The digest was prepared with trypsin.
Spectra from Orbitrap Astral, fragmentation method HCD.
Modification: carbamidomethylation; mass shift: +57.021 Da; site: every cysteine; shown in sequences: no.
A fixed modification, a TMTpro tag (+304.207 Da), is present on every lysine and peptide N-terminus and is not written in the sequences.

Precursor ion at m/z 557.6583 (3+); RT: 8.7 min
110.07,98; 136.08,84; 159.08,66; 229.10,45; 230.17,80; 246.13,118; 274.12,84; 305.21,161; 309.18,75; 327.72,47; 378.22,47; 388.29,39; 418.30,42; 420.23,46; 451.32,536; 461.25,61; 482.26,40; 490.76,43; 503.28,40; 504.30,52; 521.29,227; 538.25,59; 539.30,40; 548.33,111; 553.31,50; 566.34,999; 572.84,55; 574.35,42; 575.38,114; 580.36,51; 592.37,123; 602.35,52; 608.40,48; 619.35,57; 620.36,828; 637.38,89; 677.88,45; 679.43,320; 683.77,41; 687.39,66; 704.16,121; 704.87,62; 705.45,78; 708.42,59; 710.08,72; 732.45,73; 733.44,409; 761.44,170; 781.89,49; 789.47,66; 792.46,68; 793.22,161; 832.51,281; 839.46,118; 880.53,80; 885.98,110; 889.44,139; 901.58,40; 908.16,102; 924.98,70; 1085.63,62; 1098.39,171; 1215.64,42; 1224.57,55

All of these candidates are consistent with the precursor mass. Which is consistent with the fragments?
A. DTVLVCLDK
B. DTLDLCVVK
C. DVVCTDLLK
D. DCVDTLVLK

A - DTVLVCLDK. The matched b and y ions number 9 for A, 2 for B, 1 for C and 1 for D.

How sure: high, 99%
Annotated peaks:
| m/z | ion |
|---|---|
| 566.34 | y2 |
| 620.36 | b3 |
| 451.32 | y1 |
| 733.44 | b4 |
| 679.43 | y3 |
| 832.51 | b5 |
| 521.29 | b2 |
| 305.21 | cleaved tag |
| 839.46 | y4 |
| 246.13 | internal CL-CO |
| 548.33 | y2-H2O |
| 274.12 | internal CL |
| 461.25 | y5-NH3++ |
| 420.23 | y4++ |
| 503.28 | b2-H2O |